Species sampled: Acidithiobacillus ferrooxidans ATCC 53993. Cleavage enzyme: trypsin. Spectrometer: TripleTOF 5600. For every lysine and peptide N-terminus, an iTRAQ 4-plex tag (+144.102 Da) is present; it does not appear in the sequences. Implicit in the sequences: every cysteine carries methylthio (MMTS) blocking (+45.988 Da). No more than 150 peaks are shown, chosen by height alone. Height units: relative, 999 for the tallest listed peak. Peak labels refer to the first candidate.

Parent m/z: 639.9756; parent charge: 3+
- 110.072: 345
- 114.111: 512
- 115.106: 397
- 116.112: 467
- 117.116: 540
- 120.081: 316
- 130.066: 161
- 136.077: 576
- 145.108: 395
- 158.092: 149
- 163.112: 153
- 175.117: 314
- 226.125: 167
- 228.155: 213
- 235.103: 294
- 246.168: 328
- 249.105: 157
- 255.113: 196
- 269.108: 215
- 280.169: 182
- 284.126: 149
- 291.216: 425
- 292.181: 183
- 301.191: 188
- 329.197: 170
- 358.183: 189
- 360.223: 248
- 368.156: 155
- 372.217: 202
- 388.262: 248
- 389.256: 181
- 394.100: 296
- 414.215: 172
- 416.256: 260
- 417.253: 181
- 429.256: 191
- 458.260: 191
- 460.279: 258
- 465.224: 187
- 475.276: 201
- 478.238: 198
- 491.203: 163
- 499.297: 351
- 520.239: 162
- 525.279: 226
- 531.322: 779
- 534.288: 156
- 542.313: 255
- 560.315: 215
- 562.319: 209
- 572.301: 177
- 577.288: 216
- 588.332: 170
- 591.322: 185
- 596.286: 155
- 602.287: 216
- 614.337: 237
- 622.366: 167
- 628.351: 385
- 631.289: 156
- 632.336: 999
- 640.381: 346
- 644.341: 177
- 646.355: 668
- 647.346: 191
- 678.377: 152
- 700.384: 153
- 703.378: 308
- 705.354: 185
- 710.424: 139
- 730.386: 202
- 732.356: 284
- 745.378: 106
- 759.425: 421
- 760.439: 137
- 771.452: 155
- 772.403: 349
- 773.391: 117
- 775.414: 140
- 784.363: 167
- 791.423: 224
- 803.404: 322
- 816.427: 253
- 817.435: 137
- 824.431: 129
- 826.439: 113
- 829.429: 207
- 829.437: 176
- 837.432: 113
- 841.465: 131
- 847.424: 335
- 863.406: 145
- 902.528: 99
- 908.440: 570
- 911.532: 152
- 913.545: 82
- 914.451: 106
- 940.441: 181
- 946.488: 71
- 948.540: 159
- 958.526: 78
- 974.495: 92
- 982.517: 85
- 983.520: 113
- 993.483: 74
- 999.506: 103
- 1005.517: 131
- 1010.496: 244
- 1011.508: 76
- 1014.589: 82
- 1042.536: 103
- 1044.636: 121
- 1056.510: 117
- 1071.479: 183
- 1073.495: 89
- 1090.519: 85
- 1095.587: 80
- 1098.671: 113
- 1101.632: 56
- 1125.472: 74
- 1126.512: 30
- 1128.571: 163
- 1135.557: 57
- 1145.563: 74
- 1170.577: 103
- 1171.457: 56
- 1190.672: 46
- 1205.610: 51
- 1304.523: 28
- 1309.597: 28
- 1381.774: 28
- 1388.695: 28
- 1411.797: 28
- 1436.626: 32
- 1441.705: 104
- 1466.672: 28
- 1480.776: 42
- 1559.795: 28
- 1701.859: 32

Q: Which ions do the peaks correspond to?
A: 175.117 = y1, 460.279 = y4, 531.322 = y5, 646.355 = y6, 759.425 = y7, 908.440 = y8, 1071.479 = y9, 416.256 = b3, 632.336 = b5, 703.378 = b6, 847.424 = b8, 1010.496 = b9, 158.092 = y1-NH3, 628.351 = y6-H2O, 499.297 = b4-H2O, 614.337 = b5-H2O, 772.403 = b7-H2O, 829.429 = b8-H2O, 388.262 = a3, 136.077 = Y immonium, 145.108 = cleaved tag, 114.111 = reporter ion, 115.106 = reporter ion, 116.112 = reporter ion, 117.116 = reporter ion, 1011.508 = b9 M+1

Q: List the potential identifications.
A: TGLTDASGYCIDATAIR
Reliability: 0.99

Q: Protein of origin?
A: serine-type D-Ala-D-Ala carboxypeptidase (DN052_09190, A0A2W1K2B5), residues 234 to 250.

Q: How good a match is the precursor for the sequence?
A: theoretical_mz=639.9771; error=-2.3 ppm.

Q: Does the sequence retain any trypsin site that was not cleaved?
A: There are none.

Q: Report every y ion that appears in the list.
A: y1, y4, y5, y6, y7, y8 and y9.